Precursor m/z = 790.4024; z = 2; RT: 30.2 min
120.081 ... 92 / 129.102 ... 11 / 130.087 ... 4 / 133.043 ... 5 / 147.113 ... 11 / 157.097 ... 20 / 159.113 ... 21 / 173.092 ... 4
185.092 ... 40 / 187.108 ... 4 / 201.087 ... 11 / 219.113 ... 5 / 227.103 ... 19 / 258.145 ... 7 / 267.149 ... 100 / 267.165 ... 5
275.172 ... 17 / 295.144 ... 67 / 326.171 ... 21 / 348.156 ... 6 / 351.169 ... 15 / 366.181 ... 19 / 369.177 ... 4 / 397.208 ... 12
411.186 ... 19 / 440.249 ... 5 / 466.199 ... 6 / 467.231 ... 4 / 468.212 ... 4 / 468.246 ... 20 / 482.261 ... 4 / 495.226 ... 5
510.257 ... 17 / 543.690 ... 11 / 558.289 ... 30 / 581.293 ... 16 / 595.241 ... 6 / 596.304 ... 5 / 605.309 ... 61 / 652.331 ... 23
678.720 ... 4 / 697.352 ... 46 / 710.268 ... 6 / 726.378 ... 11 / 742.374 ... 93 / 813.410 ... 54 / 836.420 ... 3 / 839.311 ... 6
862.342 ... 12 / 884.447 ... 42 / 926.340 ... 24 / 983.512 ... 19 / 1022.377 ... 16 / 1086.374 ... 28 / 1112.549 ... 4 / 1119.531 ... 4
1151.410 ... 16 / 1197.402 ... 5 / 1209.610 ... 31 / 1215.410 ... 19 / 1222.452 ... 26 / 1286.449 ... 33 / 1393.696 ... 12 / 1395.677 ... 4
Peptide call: SVPSPEVAAPSPADQK
Confidence: confident, 99%
Mods: none; Mass error: +0.8 ppm; Intensity explained: 46%; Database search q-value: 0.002; Order not fixed by the main ion series: S1-V2, P3-S4, P10-S11, P12-D14
Peak assignments: 129.102 [y(1)-18], 130.087 [y(1)-17], 147.113 [y(1)], 159.113 [a(2)], 187.108 [b(2)], 258.145 [y(2)-17], 275.172 [y(2)], 326.171 [internal PEV], 397.208 [internal PEVA], 411.186 [internal PSPE], 440.249 [a(5)], 468.212 [internal PSPAD], 468.246 [b(5)], 510.257 [internal PSPEV], 558.289 [y(5)], 581.293 [internal PSPEVA], 596.304 [y(12)-18^2+], 605.309 [y(12)^2+], 697.352 [y(14)^2+], 742.374 [y(7)], 813.410 [y(8)], 884.447 [y(9)], 983.512 [y(10)], 1112.549 [y(11)], 1209.610 [y(12)], 1393.696 [y(14)]

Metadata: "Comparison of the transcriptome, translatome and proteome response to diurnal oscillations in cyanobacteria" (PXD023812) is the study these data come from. Species sampled: Synechocystis sp. PCC 6803 substr. GT-I. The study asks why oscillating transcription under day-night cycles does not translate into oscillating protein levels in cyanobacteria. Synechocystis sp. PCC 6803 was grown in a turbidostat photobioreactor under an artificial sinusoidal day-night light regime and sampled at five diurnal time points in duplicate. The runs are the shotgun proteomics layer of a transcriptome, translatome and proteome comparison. Sample details: strain: PCC 6803 substrain GT-I; material: cells; medium: BG-11; setting: turbidostat photobioreactor, artificial day-night light regime, 7% CO2. Protease for the digest: trypsin. Acquisition: HCD on Q Exactive HF.